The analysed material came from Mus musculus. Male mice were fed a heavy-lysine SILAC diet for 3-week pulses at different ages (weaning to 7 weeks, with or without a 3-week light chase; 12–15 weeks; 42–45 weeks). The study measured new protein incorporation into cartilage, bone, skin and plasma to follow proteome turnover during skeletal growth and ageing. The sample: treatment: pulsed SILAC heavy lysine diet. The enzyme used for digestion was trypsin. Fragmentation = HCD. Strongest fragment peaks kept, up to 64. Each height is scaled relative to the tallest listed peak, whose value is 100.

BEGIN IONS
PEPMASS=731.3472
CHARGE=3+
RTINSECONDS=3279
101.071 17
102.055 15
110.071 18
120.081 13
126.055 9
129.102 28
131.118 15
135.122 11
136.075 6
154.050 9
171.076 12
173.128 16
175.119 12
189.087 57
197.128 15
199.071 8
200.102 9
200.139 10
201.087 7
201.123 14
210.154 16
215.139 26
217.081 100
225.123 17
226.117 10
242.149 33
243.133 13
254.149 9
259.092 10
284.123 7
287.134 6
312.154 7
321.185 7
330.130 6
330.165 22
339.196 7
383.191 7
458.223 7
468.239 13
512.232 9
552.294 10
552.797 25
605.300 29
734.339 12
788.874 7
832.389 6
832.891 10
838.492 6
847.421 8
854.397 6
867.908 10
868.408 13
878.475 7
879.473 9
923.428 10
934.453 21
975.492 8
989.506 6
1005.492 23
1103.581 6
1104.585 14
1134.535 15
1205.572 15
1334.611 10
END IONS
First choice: SELQASLEEAEASLEHEEGK[+6.0201]
Confidence: near certain
Molecular formula: C84[13C]6H144N24O39 | Monoisotopic mass: 2191.0224 Da | Error: -1.2 ppm | Matched intensity: 72% | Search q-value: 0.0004 | Source protein: Myosin-4 (Myh4, Q5SX39) | Residues: 1542-1561 | Species: Mus musculus | Precursor neutral mass: 2191.020 Da
Assignments: 210.154 is y_2 +GK[+6.0201], 339.196 is y_3 +E, 468.239 is y_4 +E, 605.300 is y_5 +H, 734.339 is y_6 +E, 847.421 is y_7 +L, 934.453 is y_8 +S, 1005.492 is y_9 +A, 1134.535 is y_10 +E, 1205.572 is y_11 +A, 1334.611 is y_12 +E, 788.874 is y_14++ +LE, 832.389 is y_15++ +S, 867.908 is y_16++ +A, 217.081 is b_2 +SE, 330.165 is b_3 +L, 458.223 is b_4 +Q, 135.122 is y_1-H2O, 321.185 is y_3-H2O, 923.428 is y_17-NH3++, 199.071 is b_2-H2O, 312.154 is b_3-H2O, 512.232 is b_5-NH3, 189.087 is a_2, 173.128 is int. SL-CO, 200.102 is int. QA, 201.087 is int. EA, 201.123 is int. SL, 215.139 is int. EL-CO, 225.123 is int. EL-H2O, 242.149 is int. LQ, 243.133 is int. EL, 259.092 is int. EE, 287.134 is int. QAS, 330.130 is int. EEA, 101.071 is imm. Q, 102.055 is imm. E, 110.071 is imm. H, 832.891 is y_15++ M+1, 868.408 is y_16++ M+1